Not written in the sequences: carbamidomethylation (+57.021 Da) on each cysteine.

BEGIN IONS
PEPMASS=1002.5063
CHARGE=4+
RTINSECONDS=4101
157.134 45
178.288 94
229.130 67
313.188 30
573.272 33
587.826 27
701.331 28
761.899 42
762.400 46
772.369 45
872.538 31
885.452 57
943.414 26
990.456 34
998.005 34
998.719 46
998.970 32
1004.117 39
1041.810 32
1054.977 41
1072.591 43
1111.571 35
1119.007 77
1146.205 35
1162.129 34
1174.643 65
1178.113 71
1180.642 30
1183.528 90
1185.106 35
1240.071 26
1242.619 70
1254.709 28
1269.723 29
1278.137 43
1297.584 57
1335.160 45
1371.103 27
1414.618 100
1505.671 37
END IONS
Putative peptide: AIQLHPLVCAAYNADFDGDQM(ox)AVHVPLTLE(me)AQLEAR
Chance of being right: 15%
Other possibilities: AIQLHPLVCAAYNADFDGDQM(ox)AVHVPLTLEAQLE(me)AR - 15%
Marked peaks under the best match: 157.134 a2, 229.130 y2-NH3, 313.188 b3, 587.826 b11²⁺, 761.899 b14²⁺, 762.400 b14²⁺ M+1, 872.538 b8, 998.005 p-H2O⁴⁺, 1174.643 b11, 1254.709 y11

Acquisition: The biological source of the sample is Escherichia coli. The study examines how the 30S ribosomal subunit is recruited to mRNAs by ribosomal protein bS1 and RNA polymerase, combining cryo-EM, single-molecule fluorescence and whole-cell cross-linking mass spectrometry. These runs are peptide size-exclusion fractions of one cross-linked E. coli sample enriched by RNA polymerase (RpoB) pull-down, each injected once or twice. The sample: fraction: peptide SEC fraction 5. Protease for the digest: trypsin. Fragmentation by HCD; spectra measured on Orbitrap Fusion Lumos.